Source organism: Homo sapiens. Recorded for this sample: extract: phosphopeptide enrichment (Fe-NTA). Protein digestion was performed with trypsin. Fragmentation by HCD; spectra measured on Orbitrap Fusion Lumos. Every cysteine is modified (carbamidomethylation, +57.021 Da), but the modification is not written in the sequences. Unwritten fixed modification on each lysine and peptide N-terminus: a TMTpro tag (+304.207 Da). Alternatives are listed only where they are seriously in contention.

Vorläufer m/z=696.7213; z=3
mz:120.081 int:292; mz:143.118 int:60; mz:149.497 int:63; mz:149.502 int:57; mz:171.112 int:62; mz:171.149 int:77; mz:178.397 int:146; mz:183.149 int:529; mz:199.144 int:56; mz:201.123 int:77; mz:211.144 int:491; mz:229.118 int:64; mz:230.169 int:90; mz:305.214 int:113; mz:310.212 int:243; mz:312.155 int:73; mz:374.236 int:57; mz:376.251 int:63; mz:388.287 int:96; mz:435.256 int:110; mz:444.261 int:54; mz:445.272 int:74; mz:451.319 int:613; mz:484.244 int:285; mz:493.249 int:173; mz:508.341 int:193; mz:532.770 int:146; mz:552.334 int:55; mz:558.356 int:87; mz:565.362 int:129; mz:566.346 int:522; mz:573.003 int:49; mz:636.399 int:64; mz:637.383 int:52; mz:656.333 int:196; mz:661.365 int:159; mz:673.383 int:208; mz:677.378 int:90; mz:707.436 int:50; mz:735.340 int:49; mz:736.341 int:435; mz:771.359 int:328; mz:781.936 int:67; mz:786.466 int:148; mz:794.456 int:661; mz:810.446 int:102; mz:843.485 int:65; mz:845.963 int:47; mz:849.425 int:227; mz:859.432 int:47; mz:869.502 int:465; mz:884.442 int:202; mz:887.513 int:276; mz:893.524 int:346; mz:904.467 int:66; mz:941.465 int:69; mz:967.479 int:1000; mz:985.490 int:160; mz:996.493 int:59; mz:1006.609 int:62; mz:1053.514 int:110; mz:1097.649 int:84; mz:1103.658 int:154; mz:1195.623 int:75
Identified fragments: 451.319 = y1 | 566.346 = y2 | 794.456 = y4 | 893.524 = y5 | 1006.609 = y6 | 1103.658 = y7 | 552.334 = y7(2+) | 656.333 = b3 | 771.359 = b4 | 884.442 = b5 | 985.490 = b6 | 1195.623 = b8 | 677.378 = y3-H2O | 445.272 = b2-H3PO4 | 558.356 = b3-H3PO4 | 673.383 = b4-H3PO4 | 786.466 = b5-H3PO4 | 887.513 = b6-H3PO4 | 967.479 = b6-H2O | 1097.649 = b8-H3PO4 | 171.149 = internal VV-CO | 183.149 = internal PI-CO | 199.144 = internal VV | 201.123 = internal ID-CO | 211.144 = internal PI | 229.118 = internal ID | 310.212 = internal PIV | 305.214 = whole tag
Peptide: S[Phospho]AIDLTPIVVEDK
Estimated probability: 99%
PTMs: phosphorylation on S1; Molecular formula: C78[13C]14H157N16[15N]4O31P; Calculated mass: 2087.1412 Da; Mass error: +0.4 ppm; Matched intensity: 62%